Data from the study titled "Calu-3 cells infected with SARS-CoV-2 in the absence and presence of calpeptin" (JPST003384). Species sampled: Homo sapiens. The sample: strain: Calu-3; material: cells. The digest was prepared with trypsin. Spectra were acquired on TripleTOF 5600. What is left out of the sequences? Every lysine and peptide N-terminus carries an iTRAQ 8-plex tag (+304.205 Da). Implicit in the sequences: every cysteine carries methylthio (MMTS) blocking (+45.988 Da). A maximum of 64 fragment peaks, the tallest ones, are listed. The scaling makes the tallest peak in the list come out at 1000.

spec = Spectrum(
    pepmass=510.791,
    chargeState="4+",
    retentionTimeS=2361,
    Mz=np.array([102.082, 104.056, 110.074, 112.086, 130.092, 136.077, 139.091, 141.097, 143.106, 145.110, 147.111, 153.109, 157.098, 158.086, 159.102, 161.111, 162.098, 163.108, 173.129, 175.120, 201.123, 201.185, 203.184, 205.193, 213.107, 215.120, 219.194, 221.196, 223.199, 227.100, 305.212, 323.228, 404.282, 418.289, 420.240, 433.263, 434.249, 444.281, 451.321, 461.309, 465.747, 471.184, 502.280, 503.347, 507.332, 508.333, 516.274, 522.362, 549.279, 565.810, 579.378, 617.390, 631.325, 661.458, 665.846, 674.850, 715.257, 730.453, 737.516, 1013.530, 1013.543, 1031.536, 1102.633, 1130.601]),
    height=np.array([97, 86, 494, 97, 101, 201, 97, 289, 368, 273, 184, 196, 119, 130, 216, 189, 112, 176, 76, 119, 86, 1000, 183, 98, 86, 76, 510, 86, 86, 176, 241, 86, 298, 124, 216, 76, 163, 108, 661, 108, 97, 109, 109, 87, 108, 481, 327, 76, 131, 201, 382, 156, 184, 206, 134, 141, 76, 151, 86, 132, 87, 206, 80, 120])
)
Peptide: RPGEEGTVMSLAGK, probability 99%
Chemical formula: C73[13C]14H150N24[15N]2O27S
Calculated monoisotopic mass: 2039.1295 Da
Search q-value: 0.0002
Source protein: Mitochondrial import receptor subunit TOM40 homolog (TOMM40, O96008)
Residues: 240-253
Taxon: Homo sapiens
Order taken from the database: P2-G6
Peak assignments: 451.32: y1; 508.33: y2; 579.38: y3; 461.31: b1; 465.75: b6^2+; 1031.54: b7; 516.27: b7^2+; 1130.60: b8; 565.81: b8^2+; 631.33: b9^2+; 674.85: b10^2+; 1013.53: b7-H2O; 665.85: b10-H2O^2+; 112.09: imm R-NH3; 305.21: whole tag